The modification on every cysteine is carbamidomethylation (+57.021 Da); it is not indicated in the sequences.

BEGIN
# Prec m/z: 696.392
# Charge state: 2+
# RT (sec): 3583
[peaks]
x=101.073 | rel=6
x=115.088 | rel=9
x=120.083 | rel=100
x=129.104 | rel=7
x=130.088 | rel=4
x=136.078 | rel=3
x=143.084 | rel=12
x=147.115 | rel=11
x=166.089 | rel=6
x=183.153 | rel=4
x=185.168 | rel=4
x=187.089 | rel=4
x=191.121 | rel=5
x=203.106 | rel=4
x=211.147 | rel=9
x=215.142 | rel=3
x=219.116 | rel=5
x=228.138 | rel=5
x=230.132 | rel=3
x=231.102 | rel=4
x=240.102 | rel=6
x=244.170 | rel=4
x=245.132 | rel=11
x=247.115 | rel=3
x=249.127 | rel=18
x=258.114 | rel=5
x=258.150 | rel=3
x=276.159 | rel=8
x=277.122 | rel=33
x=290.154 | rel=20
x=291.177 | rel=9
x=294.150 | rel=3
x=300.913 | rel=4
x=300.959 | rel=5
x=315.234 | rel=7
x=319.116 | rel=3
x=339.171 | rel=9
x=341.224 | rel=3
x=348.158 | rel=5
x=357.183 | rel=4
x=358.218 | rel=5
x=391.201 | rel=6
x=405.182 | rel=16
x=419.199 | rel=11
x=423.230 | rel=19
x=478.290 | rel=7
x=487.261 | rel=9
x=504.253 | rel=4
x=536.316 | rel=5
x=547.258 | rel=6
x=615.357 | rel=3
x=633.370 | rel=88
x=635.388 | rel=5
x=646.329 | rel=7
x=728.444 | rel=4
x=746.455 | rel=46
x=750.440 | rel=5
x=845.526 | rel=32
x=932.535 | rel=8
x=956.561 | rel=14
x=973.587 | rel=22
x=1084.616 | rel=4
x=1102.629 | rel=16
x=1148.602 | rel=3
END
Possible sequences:
#1 AAFEQVLPLFEK - very high, 99%
Molecular formula: C67H102N14O18; Calculated mass: 1390.7497 Da; Bond coverage: 10 of 11; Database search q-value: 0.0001; Neutral mass: 1390.769 Da; Order not fixed by the main ion series: none
Marked peaks:
101.073: imm(Q)
115.088: a2
120.083: imm(F)
129.104: y1-18
130.088: y1-17
143.084: b2
147.115: y1
183.153: internal LP-28
191.121: internal AF-28
211.147: internal LP
219.116: internal AF
228.138: internal QV
240.102: internal EQ-18
249.127: internal FE-28
258.114: internal EQ
258.150: y2-18
276.159: y2
277.122: internal FE
290.154: b3
339.171: internal EQV-18
341.224: internal QVL
348.158: internal AFE
357.183: internal EQV
358.218: internal PLF
391.201: a4
405.182: internal FEQ
419.199: b4
423.230: y3
478.290: y8-18^2
487.261: internal PLFE
504.253: internal FEQV
536.316: y4
547.258: b5
615.357: y5-18
633.370: y5
646.329: b6
728.444: y6-18
746.455: y6
845.526: y7
956.561: y8-17
973.587: y8
1084.616: y9-18
1102.629: y9

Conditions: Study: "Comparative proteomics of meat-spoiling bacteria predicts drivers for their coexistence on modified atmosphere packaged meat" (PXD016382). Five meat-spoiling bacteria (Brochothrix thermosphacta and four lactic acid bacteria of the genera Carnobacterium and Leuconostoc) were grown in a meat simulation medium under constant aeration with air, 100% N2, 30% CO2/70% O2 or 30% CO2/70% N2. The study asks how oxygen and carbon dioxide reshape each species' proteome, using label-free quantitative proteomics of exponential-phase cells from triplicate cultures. The sample: material: bacterial cells; medium: meat simulation medium; time: exponential growth phase. Digestion of the proteins employed trypsin. Instrument = Q Exactive HF-X; fragmentation = HCD.